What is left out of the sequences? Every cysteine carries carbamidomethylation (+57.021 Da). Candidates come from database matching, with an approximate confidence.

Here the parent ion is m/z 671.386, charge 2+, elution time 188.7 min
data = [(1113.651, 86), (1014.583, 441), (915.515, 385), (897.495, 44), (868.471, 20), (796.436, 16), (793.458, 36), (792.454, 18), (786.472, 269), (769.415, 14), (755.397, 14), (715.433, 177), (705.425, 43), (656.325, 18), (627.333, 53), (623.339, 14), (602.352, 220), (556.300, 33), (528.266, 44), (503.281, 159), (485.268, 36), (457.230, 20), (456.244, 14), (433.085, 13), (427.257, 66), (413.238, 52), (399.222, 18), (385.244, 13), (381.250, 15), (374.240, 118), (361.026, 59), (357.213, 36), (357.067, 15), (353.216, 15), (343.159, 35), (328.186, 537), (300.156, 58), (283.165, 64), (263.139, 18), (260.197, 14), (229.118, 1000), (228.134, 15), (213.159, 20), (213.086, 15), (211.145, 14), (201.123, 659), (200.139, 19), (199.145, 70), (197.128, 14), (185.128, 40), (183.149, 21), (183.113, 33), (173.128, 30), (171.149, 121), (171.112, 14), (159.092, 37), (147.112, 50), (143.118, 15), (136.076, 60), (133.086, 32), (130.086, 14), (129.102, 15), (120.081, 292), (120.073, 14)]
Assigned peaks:
147.112  y1+
260.197  y2+
374.240  y3+
503.281  y4+
602.352  y5+
715.433  y6+
786.472  y7+
915.515  y8+
1014.583  y9+
1113.651  y10+
229.118  b2+
328.186  b3+
427.257  b4+
556.300  b5+
627.333  b6+
129.102  y1-H2O+
130.086  y1-NH3+
357.213  y3-NH3+
485.268  y4-H2O+
897.495  y8-H2O+
201.123  a2+
171.149  VV-CO internal
185.128  AI internal
199.145  VV internal
200.139  NL-CO internal
213.159  LV internal
228.134  NL internal
300.156  VEA internal
343.159  VEN internal
399.222  VVEA internal
413.238  VEAI internal
456.244  IVEN internal
ID: DLVVEAIVENLK 99%
Mods: none; Elemental formula: C60H104N14O20; Calculated monoisotopic mass: 1340.7551 Da; Matched intensity: 82%; Bond coverage: 10 of 11; Source protein: Hydroxyacyl-coenzyme A dehydrogenase, mitochondrial (HADH, Q16836); Residues: 114-125; Taxon: Homo sapiens; Residues the ladder does not order: D1-L2

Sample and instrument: This one is from Homo sapiens. Dissociation method: HCD.